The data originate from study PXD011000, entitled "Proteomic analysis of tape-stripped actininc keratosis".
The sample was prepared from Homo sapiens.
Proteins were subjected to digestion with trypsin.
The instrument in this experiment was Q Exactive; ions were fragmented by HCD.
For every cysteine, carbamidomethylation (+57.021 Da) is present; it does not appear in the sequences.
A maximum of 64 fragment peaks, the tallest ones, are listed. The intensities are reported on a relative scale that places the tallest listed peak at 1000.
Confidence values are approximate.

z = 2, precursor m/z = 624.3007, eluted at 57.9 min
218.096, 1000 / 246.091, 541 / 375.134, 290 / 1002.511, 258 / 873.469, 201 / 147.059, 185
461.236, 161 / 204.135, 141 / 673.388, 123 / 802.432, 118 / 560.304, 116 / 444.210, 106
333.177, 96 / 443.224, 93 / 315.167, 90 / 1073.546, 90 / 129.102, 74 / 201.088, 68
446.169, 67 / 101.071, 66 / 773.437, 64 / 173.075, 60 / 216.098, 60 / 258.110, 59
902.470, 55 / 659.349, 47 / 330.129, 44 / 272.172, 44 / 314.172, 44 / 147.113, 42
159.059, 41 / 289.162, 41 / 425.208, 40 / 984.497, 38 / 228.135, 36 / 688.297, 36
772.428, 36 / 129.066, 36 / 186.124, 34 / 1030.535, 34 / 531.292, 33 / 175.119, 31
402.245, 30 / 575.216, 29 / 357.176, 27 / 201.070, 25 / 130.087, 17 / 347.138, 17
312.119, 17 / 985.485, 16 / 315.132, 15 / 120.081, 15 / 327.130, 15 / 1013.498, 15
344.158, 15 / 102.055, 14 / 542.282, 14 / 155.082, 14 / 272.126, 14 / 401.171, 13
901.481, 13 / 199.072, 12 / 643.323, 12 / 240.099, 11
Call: [Carbamyl]-MAEAELVQEGK
Certainty: highly likely, 85%
Could also be: something else (less likely, 15%)
Mods: carbamylation on the N-terminus
Formula: C51H86N14O20S
Order not fixed by the main ion series: none
Fragment assignments:
Imm-Q	101.071
Imm-E	102.055
y1-H2O	129.102
y1-NH3	130.087
a1	147.059
y1	147.113
y2-H2O	186.124
internal-AE	201.088
y2	204.135
a2	218.096
internal-VQ	228.135
internal-QE-H2O	240.099
b2	246.091
internal-QE	258.110
internal-AEA	272.126
internal-EAE-H2O	312.119
internal-AEL	314.172
internal-QEG	315.132
y3-H2O	315.167
internal-EAE	330.129
y3	333.177
a3	347.138
internal-VQE	357.176
b3	375.134
y4-H2O	443.224
y4-NH3	444.210
b4	446.169
y4	461.236
y5	560.304
b5	575.216
y6	673.388
b6	688.297
y7	802.432
y8	873.469
y9-H2O	984.497
y9-NH3	985.485
y9	1002.511
y10	1073.546